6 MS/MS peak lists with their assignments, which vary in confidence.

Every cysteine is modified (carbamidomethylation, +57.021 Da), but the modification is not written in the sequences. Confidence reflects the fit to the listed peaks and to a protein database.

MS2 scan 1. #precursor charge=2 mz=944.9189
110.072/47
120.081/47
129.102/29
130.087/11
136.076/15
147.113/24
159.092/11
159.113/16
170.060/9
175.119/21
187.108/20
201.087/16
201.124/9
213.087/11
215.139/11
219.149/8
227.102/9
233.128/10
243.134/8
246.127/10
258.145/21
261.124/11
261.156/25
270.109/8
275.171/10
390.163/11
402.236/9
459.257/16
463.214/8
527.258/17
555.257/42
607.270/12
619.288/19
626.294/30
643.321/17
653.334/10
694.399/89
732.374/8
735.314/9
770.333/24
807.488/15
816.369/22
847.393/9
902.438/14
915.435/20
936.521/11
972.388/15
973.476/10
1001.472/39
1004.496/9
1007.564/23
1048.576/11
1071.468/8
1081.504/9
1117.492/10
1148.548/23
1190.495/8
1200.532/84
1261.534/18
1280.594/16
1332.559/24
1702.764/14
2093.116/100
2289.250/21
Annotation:
147.113,y1 +K
275.171,y2 +Q
1004.496,y9
1702.764,y15
770.333,b6
972.388,b8 +DS
129.102,y1-H2O
130.087,y1-NH3
258.145,y2-NH3
159.092,imm(W)
Candidate: WPEIDEDSIEDLGDQK
Estimated confidence: 65%
Other candidates: none of these, probability 35%

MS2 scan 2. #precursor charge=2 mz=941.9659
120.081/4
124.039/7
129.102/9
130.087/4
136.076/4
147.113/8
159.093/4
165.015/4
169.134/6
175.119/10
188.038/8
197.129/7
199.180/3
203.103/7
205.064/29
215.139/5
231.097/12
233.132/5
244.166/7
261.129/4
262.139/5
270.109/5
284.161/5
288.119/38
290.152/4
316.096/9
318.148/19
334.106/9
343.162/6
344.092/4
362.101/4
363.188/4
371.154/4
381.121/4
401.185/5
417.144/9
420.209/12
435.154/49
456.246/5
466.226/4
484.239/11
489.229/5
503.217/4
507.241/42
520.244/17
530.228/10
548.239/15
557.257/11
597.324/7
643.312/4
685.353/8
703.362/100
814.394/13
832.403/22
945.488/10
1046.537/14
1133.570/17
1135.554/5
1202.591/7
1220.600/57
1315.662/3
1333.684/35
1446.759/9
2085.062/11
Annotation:
147.113,y1 +K
262.139,y2 +D
363.188,y3 +T
420.209,y4 +G
507.241,y5 +S
703.362,y7 +PV
832.403,y8 +E
945.488,y9 +I
1046.537,y10 +T
1133.570,y11 +S
1220.600,y12 +S
1333.684,y13 +I
1446.759,y14 +I
231.097,b2 +TE
288.119,b3 +G
435.154,b4 +M(ox)
548.239,b5 +I
129.102,y1-H2O
130.087,y1-NH3
489.229,y5-H2O
685.353,y7-H2O
814.394,y8-H2O
1202.591,y12-H2O
270.109,b3-H2O
371.154,b4-CH4SO
417.144,b4-H2O
484.239,b5-CH4SO
530.228,b5-H2O
597.324,b6-CH4SO
643.312,b6-H2O
203.103,a2
520.244,a5
169.134,int PV-CO
197.129,int PV
205.064,int GM(ox)
215.139,int TI
233.132,int M(ox)I-CO
261.129,int M(ox)I
284.161,int PVS
316.096,int EGM(ox)-H2O
318.148,int GM(ox)I
334.106,int EGM(ox)
557.257,int PVSGTD
Candidate: TEGM(ox)IISSTIEPVSGTDK at M+2
Estimated confidence: 99%
Modified residues: oxidation on M4
Molecular formula: C78H133N19O32S
Monoisotopic mass: 1879.9085 Da

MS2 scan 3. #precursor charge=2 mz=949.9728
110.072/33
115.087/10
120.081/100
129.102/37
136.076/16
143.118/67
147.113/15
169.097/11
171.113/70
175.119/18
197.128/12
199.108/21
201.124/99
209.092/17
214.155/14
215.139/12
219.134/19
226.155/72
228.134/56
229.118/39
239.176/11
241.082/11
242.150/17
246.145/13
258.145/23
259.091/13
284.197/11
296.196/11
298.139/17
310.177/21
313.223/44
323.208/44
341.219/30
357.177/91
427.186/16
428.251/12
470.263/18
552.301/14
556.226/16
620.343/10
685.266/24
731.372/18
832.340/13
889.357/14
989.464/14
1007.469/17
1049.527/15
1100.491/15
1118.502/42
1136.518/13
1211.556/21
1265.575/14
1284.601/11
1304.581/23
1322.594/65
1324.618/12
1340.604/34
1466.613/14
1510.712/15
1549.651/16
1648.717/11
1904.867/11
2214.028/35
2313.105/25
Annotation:
219.134,y2 +LS
620.343,b6
1007.469,b9 +EEE
1136.518,b10 +E
1340.604,b12 +FG
1510.712,b14 +LG
201.124,y2-H2O
258.145,y3-H2O
428.251,y5-H2O
209.092,b2-H2O
731.372,b7-H2O
989.464,b9-H2O
1118.502,b10-H2O
1265.575,b11-H2O
1322.594,b12-H2O
199.108,a2
228.134,int GLG
284.197,int LGL
298.139,int PAE
323.208,int PPK
341.219,int GLGL
427.186,int PAEE
556.226,int PAEEE
685.266,int PAEEEE
120.081,imm(F)
Candidate: EPPKPAEEEEFGLGLGLS
Estimated confidence: 90%
Modified residues: none
Molecular formula: C85H131N19O30
Monoisotopic mass: 1897.9309 Da

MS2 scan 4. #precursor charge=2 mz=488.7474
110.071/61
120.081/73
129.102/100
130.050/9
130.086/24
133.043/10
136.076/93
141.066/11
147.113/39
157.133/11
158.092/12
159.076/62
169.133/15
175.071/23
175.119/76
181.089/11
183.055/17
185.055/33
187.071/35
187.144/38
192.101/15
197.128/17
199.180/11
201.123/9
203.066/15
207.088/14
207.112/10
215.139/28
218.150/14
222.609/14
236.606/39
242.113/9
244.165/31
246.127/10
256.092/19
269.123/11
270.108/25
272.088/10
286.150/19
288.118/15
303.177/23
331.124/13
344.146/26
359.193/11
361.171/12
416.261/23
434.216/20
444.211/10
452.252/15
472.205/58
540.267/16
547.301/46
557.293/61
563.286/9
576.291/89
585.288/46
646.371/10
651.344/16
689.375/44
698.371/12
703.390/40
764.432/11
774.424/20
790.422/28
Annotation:
175.119,y1 +R
303.177,y2 +Q
416.261,y3 +I
576.291,y4 +C
689.375,y5 +L
790.422,y6 +T
187.071,b2 +DA
288.118,b3 +T
158.092,y1-NH3
286.150,y2-NH3
270.108,b3-H2O
159.076,a2
133.043,imm(C(cam))
Candidate: DATLCIQR
Estimated confidence: 98%
Modified residues: only the fixed ones
Molecular formula: C39H69N13O14S
Monoisotopic mass: 975.4808 Da
Source protein: Protein abnormal spindle (LOC118263978, A0A9R0CX27)
Protein positions: 1605-1612
Protein's organism: Spodoptera frugiperda
Likely interfering peptide: DSAGVLMQR [z=2] - b2 203.066, b4 331.124, y3 434.216, y4 547.301, y5 646.371, y6 703.390, y7 774.424

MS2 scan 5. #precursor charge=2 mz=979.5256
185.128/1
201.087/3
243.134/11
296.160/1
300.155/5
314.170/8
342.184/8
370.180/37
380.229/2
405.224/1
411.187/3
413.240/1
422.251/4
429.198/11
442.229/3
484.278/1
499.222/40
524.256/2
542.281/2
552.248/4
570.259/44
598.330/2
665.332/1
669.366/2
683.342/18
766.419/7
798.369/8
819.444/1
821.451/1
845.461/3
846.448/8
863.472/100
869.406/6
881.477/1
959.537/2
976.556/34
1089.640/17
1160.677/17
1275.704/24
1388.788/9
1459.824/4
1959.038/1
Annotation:
819.444,y6
201.087,b2 +EA
314.170,b3 +L
598.330,b5 +RQ
296.160,b3-H2O
Candidate: EALRQQRQQDIYRPR at M+1
Estimated confidence: 45%
Other candidates: IAEH(ox)FPSAVFIVVDNKR, probability 5%; none of these, probability 50%
Another sequence also explains some of the peaks.

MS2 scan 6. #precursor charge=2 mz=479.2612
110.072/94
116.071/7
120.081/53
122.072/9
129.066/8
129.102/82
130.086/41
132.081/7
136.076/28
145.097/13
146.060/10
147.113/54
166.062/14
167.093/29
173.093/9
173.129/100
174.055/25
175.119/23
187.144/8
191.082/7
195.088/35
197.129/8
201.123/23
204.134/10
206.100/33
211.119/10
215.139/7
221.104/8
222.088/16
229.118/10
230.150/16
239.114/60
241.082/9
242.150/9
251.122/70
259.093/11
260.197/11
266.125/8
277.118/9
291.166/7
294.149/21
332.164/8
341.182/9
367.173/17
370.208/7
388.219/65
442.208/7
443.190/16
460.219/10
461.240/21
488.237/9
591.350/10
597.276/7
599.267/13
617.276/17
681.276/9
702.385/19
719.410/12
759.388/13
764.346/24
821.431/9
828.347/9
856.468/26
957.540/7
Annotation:
147.113,y1 +K
260.197,y2 +I
591.350,y4 +LW(diox)
719.410,y5 +Q
856.468,y6 +H
239.114,b2 +TH
367.173,b3 +Q
129.102,y1-H2O
130.086,y1-NH3
461.240,y3-NH3
702.385,y5-NH3
221.104,b2-H2O
211.119,a2
460.219,int QLW(diox)
597.276,int HQLW(diox)
110.072,imm(H)
Candidate: THQLW(diox)IK
Estimated confidence: 90%
Modified residues: dioxidation on W5
Molecular formula: C44H68N12O12
Monoisotopic mass: 956.5080 Da

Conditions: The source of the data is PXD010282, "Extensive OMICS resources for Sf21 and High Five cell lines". The study's record names Spodoptera frugiperda and Trichoplusia ni. Protein digestion was performed with trypsin. These are deconvoluted peaks, so an ion of higher charge, the precursor included, can appear at its 1+ m/z.